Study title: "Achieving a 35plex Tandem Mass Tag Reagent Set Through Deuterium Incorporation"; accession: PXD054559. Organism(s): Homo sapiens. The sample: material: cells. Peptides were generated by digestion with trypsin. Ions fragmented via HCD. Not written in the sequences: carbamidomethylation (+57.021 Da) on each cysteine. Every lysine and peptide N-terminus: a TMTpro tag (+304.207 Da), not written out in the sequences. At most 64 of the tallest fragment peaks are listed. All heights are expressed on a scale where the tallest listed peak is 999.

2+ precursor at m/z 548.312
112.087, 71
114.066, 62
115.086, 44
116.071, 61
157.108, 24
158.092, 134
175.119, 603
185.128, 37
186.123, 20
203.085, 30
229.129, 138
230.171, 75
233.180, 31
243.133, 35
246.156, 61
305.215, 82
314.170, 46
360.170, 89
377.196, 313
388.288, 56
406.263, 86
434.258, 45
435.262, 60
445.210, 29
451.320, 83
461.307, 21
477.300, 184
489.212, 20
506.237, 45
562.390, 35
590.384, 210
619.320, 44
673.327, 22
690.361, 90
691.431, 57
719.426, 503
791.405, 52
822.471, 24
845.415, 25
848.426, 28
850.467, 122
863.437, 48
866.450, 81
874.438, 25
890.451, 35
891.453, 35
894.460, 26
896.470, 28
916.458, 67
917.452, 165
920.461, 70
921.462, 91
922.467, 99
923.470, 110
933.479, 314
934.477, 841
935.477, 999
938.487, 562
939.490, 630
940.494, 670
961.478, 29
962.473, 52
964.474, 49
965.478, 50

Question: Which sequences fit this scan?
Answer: {"TALEMAR": 0.99}

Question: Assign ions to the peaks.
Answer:
175.119	y(1)
719.426	b(4)
377.196	y(3)
590.384	b(3)
477.300	b(2)
229.129	y(2)-NH3
158.092	y(1)-NH3
850.467	b(5)
690.361	y(6)
360.170	y(3)-NH3
406.263	b(1)
305.215	whole tag
112.087	R-NH3 immonium
246.156	y(2)
691.431	a(4)
314.170	internal ALE
506.237	y(4)
619.320	y(5)
562.390	a(3)
445.210	internal ALEM
822.471	a(5)
157.108	y(1)-H2O
673.327	y(6)-NH3
489.212	y(4)-NH3

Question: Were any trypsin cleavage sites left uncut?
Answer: None were missed.

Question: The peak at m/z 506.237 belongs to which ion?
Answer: It is y(4) at m/z 506.237: the last 4 residues (EMAR), charge 1+.

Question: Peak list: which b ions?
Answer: b1, b2, b3, b4 and b5.

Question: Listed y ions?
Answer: y1, y2, y3, y4, y5 and y6.